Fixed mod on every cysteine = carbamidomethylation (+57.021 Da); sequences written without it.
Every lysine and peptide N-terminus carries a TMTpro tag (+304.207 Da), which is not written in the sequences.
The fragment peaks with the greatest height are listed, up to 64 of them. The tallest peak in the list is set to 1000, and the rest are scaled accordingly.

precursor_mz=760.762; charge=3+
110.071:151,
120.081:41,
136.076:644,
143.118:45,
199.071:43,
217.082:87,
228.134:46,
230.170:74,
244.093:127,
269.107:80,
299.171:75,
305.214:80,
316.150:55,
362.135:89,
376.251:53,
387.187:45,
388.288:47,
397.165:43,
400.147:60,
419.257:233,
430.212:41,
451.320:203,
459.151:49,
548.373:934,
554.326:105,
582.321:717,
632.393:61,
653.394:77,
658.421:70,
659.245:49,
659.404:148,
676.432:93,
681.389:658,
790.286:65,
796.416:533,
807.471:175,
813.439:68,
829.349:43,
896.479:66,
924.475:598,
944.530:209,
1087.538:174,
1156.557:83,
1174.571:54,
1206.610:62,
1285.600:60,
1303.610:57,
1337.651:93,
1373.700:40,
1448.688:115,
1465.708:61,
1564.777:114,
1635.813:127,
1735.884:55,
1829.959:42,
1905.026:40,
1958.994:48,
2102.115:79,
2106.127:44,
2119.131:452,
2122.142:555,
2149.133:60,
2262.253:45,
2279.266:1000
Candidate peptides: not identified
Observed mass: 2279.264 Da

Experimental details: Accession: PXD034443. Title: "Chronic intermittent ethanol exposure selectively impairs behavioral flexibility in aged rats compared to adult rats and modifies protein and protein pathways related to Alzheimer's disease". Sampled organism(s): Rattus norvegicus. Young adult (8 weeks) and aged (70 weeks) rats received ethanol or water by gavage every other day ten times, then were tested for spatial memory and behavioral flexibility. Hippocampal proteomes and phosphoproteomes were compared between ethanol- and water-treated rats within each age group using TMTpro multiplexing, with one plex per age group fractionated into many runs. Conditions of this sample: material: hippocampus; time: aged (70 weeks old at start); tmt mix: ethanol gavage and water gavage rats; fraction: 10. Proteins were cut into peptides with trypsin. Instrument = Q Exactive HF.